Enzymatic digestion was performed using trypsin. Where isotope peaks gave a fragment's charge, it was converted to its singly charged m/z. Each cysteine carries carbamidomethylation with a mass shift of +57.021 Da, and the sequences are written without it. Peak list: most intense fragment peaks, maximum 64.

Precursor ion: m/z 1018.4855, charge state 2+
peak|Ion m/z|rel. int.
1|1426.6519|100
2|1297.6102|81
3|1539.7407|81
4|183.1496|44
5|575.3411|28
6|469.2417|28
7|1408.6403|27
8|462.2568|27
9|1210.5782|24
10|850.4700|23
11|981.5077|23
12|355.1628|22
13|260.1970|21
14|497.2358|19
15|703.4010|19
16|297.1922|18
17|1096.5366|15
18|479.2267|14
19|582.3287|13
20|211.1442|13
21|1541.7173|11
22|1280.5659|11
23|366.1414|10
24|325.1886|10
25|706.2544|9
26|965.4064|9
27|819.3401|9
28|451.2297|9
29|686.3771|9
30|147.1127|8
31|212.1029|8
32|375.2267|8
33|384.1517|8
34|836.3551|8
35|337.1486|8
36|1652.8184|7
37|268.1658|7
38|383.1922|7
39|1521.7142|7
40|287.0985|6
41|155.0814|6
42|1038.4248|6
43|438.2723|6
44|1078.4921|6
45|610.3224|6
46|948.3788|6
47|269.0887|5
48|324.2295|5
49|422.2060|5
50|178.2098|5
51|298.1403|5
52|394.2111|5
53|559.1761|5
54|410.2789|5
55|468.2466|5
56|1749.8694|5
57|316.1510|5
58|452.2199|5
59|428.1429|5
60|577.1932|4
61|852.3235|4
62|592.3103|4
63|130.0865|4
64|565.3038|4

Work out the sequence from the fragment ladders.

The precursor m/z of 1018.4855 at charge 2+ translates to a neutral mass of 2034.956 Da.

The y-ion series, read from the C-terminus, with a start of 19.018 (water plus a proton):
y1 147.1127: +128.0949 = K
y2 260.1970: +113.0843 = L/I
y3 375.2267: +115.0297 = D
y4 462.2568: +87.0301 = S
y5 575.3411: +113.0843 = L/I
y6 703.4010: +128.0599 = Q
y7 850.4700: +147.0690 = F
y8 981.5077: +131.0377 = M
y9 1096.5366: +115.0289 = D
y10 1210.5782: +114.0416 = N
y11 1297.6102: +87.0320 = S
y12 1426.6519: +129.0417 = E
y13 1539.7407: +113.0888 = L/I
y14 1652.8184: +113.0777 = L/I
y15 1749.8694: +97.0510 = P
Intact peptide (MH+) less the final y ion: 286.09 = an unresolved gap

Here is the b series, read from the N-terminus and starting from a proton (1.007):
b 287.0985: +286.0912 = an unresolved gap
b 384.1517: +97.0532 = P
b 497.2358: +113.0841 = L/I
b 610.3224: +113.0866 = L/I

Sequence with mass gaps: <286.0912>PLLESNDMFQLSDLK. L stands for leucine or isoleucine, which have the same mass.

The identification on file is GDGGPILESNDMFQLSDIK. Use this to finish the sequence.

- GDGG: calculated 286.091, observed 286.0912
Total: 2034.957 Da calculated, 2034.956 Da from the precursor.

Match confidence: 99%
Fragment annotation:
130.0865  y(1)-NH3
147.1127  y(1)
155.0814  internal GP
183.1496  internal PI-CO
211.1442  internal PI
212.1029  internal GGP
260.1970  y(2)
268.1658  internal GPI
269.0887  b(4)-H2O
287.0985  b(4)
298.1403  internal LSD-H2O
316.1510  internal LSD
324.2295  internal PIL
325.1886  internal GGPI
366.1414  b(5)-H2O
375.2267  y(3)
384.1517  b(5)
462.2568  y(4)
469.2417  a(6)
479.2267  b(6)-H2O
497.2358  b(6)
575.3411  y(5)
582.3287  a(7)
592.3103  b(7)-H2O
610.3224  b(7)
686.3771  y(6)-NH3
703.4010  y(6)
850.4700  y(7)
981.5077  y(8)
1096.5366  y(9)
1210.5782  y(10)
1297.6102  y(11)
1408.6403  y(12)-H2O
1426.6519  y(12)
1521.7142  y(13)-H2O
1539.7407  y(13)
1652.8184  y(14)
1749.8694  y(15)